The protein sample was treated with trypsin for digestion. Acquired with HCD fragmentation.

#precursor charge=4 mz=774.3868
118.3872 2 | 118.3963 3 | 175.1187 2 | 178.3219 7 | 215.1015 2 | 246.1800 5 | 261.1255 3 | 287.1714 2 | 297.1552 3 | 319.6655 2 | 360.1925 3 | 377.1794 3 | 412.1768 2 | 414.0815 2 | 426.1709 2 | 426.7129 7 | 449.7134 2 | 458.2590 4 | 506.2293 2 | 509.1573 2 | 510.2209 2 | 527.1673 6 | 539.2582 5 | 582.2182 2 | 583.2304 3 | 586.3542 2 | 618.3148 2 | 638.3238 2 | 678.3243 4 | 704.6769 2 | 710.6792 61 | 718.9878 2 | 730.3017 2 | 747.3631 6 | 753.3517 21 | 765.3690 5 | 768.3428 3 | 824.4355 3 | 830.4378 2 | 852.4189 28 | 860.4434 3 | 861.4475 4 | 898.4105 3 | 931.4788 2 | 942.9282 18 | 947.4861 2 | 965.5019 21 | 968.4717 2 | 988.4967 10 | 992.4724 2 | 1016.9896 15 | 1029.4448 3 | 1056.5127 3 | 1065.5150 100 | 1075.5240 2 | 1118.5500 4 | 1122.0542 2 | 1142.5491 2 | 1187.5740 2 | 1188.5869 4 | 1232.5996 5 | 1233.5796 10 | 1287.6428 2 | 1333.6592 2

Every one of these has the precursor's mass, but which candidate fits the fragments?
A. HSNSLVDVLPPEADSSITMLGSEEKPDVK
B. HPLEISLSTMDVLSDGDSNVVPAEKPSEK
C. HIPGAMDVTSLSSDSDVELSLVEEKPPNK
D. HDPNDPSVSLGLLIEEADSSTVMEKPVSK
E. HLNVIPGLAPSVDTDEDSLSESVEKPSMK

A; HSNSLVDVLPPEADSSITMLGSEEKPDVK. Count of matched b and y ions: 21 for A, 0 for B, 0 for C, 2 for D and 2 for E.

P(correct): 0.99
Annotation:
ion	m/z
y20(2+)	1065.5150
y20(3+)	710.6792
b8	852.4189
b7	753.3517
b9	965.5019
y19(2+)	1016.9896
y9	988.4967
b8(2+)	426.7129
y2	246.1800
b5	539.2582
y4	458.2590
y19(3+)	678.3243
y20-18(2+)	1056.5127
b5-18(2+)	261.1255
b7(2+)	377.1794
y21(2+)	1122.0542
b6	638.3238
b9-18	947.4861
y12	1333.6592
b4	426.1709
int. PPEAD	510.2209
b6(2+)	319.6655
y8	931.4788
int. VD	215.1015
y5	586.3542
y18(2+)	968.4717